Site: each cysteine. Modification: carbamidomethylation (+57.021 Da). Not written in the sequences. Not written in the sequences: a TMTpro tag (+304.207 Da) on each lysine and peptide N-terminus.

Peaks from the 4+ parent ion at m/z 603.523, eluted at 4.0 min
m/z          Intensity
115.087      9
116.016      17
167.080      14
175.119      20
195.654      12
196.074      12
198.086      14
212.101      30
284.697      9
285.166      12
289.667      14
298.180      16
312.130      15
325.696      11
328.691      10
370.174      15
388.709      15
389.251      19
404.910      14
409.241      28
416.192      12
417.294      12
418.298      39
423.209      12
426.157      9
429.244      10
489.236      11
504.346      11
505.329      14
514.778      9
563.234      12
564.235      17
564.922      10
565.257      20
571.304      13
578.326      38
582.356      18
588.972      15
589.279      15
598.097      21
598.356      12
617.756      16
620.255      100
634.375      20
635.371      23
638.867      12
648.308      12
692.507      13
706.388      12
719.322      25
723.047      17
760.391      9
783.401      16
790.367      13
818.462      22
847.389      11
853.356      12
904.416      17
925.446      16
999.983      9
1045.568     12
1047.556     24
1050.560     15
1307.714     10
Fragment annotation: {"y1": 175.119, "b1": 418.298, "y4": 563.234, "b2": 578.326, "y5": 620.255, "b3": 706.388, "y6": 719.322, "y7": 790.367, "y15^2": 853.356, "y8": 904.416}
Candidates:
#1 LCQCSDNIDPNAVGNCNR 0.99
Modifications: only the fixed ones; Theoretical neutral mass: 2410.0749 Da; Intensity explained: 27%; Bonds covered: 9 of 17; Source protein: Laminin subunit gamma-1 (LAMC1, P11047); Organism: Homo sapiens

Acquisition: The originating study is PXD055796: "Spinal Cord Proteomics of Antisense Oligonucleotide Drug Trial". The material is from Homo sapiens. Experimental condition: run type: fraction series; material: spinal cord tissue; extract: high-pH reversed-phase peptide fraction; fraction: 57. Enzyme: trypsin. Fragmentation by HCD; spectra measured on Orbitrap Astral.